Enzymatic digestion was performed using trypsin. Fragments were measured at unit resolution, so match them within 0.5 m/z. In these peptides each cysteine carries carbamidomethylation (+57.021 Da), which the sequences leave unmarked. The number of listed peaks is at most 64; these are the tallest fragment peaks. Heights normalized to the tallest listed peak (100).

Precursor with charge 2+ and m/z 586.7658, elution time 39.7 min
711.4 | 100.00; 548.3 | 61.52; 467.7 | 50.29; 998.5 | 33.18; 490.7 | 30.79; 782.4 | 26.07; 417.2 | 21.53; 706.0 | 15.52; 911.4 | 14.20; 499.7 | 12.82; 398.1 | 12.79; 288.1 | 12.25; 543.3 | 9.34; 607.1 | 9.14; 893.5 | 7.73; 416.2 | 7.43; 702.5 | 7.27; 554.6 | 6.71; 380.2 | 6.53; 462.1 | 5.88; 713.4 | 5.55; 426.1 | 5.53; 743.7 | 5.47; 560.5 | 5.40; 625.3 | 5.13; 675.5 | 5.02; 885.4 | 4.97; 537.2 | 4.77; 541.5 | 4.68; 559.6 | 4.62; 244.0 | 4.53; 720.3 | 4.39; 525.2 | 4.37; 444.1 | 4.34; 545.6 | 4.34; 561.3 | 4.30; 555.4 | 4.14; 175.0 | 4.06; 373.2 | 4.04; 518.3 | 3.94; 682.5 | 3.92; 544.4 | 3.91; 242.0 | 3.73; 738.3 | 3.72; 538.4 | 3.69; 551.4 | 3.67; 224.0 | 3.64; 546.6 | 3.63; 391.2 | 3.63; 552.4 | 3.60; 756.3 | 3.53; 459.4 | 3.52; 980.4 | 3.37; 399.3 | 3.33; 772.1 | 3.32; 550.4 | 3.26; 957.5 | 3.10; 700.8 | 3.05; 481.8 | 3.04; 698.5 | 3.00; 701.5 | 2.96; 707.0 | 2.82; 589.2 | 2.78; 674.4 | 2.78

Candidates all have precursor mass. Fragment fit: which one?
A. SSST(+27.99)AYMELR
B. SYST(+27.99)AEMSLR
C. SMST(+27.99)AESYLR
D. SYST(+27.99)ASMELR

SSST(+27.99)AYMELR, option A.

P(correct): 0.90
Fragment ions: {"b3-H2O": 244.0, "y2": 288.1, "b4-H2O": 373.2, "b4": 391.2, "y3": 417.2, "b5-H2O": 444.1, "y8++": 499.7, "y9++": 543.3, "y4": 548.3, "b6-H2O": 607.1, "b6": 625.3, "y5": 711.4, "b7-H2O": 738.3, "b7": 756.3, "y6": 782.4, "b8": 885.4, "y7-H2O": 893.5, "y7": 911.4, "y8": 998.5}